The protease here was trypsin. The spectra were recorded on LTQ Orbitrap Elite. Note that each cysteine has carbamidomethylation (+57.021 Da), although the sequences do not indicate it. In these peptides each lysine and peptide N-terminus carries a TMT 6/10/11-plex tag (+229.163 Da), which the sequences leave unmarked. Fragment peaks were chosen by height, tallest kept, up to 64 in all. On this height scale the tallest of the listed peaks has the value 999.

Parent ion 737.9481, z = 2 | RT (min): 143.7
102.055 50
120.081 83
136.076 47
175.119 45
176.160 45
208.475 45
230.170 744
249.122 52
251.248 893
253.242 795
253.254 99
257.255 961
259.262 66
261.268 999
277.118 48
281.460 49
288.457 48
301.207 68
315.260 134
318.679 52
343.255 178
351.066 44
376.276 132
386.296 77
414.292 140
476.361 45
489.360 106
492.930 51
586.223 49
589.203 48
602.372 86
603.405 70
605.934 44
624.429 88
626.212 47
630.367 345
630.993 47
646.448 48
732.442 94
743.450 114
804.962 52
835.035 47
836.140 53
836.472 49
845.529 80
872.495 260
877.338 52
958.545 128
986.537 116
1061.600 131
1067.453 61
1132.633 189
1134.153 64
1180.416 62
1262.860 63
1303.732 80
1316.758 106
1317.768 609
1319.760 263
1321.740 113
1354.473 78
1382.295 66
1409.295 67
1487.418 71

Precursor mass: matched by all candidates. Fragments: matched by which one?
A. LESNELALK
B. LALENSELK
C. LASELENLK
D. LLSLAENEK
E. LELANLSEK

(C)
b and y ions matched to peaks: 5 for A, 7 for B, 13 for C, 3 for D and 3 for E.

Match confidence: confident
Peak identities: 376.28: y1; 489.36: y2; 603.41: y3; 732.44: y4; 845.53: y5; 1061.60: y7; 1132.63: y8; 343.26: b1; 414.29: b2; 630.37: b4; 743.45: b5; 872.50: b6; 986.54: b7; 315.26: a1; 386.30: a2; 602.37: a4; 958.55: a7; 102.06: imm(E); 230.17: tag ion